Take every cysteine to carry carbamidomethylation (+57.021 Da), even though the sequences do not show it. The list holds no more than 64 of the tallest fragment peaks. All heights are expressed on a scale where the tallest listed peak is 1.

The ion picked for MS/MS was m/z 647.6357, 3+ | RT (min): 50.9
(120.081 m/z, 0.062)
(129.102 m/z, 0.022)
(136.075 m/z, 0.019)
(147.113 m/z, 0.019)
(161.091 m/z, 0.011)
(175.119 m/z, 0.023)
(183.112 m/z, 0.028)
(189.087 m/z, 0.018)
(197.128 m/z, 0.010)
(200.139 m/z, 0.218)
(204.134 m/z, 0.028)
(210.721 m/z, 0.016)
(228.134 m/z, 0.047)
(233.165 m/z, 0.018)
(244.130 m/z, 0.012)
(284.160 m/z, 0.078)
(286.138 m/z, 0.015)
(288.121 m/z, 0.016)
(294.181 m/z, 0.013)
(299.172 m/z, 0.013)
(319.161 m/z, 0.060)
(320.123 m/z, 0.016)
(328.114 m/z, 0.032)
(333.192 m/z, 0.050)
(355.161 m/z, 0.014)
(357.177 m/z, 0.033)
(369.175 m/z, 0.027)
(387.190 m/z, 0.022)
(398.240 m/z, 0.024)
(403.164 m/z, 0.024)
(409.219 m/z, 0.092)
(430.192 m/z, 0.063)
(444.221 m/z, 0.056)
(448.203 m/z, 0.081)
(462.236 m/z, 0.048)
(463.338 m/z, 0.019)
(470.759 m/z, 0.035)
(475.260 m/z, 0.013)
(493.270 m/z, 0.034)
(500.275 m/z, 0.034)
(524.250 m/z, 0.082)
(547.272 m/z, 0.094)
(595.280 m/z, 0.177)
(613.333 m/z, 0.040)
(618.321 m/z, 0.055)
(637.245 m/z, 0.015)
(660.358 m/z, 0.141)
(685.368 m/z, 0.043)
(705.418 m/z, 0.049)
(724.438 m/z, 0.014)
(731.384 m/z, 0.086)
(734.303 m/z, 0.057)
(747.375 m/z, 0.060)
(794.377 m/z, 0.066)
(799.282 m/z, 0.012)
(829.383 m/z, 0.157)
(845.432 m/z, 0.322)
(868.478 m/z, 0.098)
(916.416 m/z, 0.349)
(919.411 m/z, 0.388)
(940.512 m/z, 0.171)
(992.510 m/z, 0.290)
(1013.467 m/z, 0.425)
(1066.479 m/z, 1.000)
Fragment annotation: 175.119 (y1+ +R) | 409.219 (y3+ +FS) | 524.250 (y4+ +D) | 595.280 (y5+ +A) | 829.383 (y7+ +SF) | 916.416 (y8+ +S) | 1013.467 (y9+ +P) | 387.190 (b4+) | 500.275 (b5+ +I) | 369.175 (b4-H2O+) | 286.138 (internal TPS) | 288.121 (internal ASE) | 328.114 (internal PDD) | 120.081 (imm F)
Plausible peptides:
  VASEIPDDTPSSFADFSR (0.99)
Modifications: none
Elemental formula: C84H125N21O32
Intensity explained: 27%
Backbone bonds with an ion: 9 of 17
Protein: 38 kDa ribosome-associated protein (Rap38, Q6Y682)
Residues: 95-112
Protein's organism: Chlamydomonas reinhardtii
Measured neutral mass: 1939.885 Da

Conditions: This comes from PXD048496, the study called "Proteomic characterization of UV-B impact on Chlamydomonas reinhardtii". The origin of the sample is Chlamydomonas reinhardtii. Recorded for this sample: material: cells, membrane-enriched pellet; treatment: control (UV-B blocked); time: 16 h; medium: High Salt Medium. Proteins were cut into peptides with trypsin. Data were collected on Q Exactive HF.